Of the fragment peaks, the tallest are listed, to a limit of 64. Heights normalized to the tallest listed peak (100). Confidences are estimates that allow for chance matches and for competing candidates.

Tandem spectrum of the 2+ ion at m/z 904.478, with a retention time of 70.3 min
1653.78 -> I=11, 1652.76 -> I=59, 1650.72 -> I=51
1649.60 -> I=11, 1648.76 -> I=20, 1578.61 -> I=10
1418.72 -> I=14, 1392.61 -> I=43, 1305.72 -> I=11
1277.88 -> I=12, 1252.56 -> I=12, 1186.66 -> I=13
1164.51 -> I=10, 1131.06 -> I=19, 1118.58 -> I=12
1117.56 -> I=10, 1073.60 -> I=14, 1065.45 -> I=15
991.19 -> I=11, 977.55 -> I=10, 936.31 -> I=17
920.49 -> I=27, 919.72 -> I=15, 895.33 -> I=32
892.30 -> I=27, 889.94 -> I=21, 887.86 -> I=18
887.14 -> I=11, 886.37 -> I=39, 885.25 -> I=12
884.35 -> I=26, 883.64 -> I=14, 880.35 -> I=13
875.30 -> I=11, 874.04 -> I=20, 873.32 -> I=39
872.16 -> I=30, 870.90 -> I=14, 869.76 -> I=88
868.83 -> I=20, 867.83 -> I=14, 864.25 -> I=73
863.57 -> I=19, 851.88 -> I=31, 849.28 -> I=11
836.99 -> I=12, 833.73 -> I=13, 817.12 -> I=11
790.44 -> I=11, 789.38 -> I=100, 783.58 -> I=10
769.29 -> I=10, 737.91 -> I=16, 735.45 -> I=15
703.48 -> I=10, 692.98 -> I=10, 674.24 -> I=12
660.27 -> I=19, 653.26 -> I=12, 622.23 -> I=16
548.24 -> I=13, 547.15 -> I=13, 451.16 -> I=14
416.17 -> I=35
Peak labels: y3 at 416.17 | y7 at 872.16 | y9 at 1073.60 | y10 at 1186.66 | b3 at 622.23 | b4 at 735.45 | b5 at 849.28 | b6 at 936.31 | b7 at 1065.45 | b8 at 1164.51 | b10 at 1392.61 | p-H2O++ at 895.33
Proposed peptides:
1. (tmtpro)-GMELNSEVLDIQR: 0.99
Molecular formula: C70[13C]7H131N19[15N]2O26S | Calculated mass: 1806.9470 Da | Intensity explained: 18% | Backbone bonds with an ion: 7 of 12 | Protein's organism: Homo sapiens | Neutral mass: 1806.941 Da

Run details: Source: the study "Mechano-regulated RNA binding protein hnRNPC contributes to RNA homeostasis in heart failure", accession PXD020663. The sample was prepared from Homo sapiens. Proteolysis was carried out with trypsin. How were the spectra acquired? On Orbitrap Fusion Lumos, using CID. Fragments were measured at unit resolution, so match them within 0.5 m/z.